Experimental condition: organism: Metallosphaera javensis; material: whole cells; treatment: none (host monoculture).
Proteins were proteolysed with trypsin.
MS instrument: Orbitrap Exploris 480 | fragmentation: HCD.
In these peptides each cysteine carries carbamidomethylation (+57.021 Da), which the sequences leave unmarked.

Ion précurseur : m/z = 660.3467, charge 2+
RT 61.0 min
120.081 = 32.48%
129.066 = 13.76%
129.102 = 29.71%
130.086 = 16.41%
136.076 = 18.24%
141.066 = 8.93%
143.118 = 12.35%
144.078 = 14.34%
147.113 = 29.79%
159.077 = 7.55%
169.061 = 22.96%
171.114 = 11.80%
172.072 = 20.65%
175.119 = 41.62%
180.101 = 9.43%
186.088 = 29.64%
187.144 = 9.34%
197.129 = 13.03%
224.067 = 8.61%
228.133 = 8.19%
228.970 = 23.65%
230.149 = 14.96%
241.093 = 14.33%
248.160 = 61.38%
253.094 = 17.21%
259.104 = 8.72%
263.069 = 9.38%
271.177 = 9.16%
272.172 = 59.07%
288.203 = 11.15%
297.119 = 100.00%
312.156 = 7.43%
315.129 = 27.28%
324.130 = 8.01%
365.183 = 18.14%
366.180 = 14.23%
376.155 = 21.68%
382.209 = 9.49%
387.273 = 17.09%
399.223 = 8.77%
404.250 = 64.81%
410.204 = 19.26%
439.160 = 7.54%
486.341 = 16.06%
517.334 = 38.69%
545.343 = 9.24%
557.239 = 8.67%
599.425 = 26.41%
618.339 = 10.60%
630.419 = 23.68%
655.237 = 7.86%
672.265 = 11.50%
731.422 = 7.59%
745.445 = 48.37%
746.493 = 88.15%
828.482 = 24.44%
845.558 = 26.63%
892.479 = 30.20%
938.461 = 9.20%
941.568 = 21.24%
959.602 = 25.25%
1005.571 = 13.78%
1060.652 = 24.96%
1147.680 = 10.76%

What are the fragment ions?
* 147.11 = y1 +K
* 248.16 = y2 +T
* 404.25 = y4 +GV
* 517.33 = y5 +I
* 630.42 = y6 +I
* 745.45 = y7 +D
* 892.48 = y8 +M(ox)
* 1005.57 = y9 +L
* 315.13 = b3 +EGQ
* 129.10 = y1-H2O
* 130.09 = y1-NH3
* 230.15 = y2-H2O
* 828.48 = y8-CH4SO
* 941.57 = y9-CH4SO
* 169.06 = b2-H2O
* 297.12 = b3-H2O
* 410.20 = b4-H2O
* 557.24 = b5-H2O
* 672.27 = b6-H2O
* 159.08 = a2
* 376.16 = int(LM(ox)D)
* 399.22 = int(DIIG)

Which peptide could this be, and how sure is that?
EGQLM(ox)DIIGVTK (confidence 99%)

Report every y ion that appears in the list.
y1, y2, y4, y5, y6, y7, y8 and y9.

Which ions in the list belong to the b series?
b3.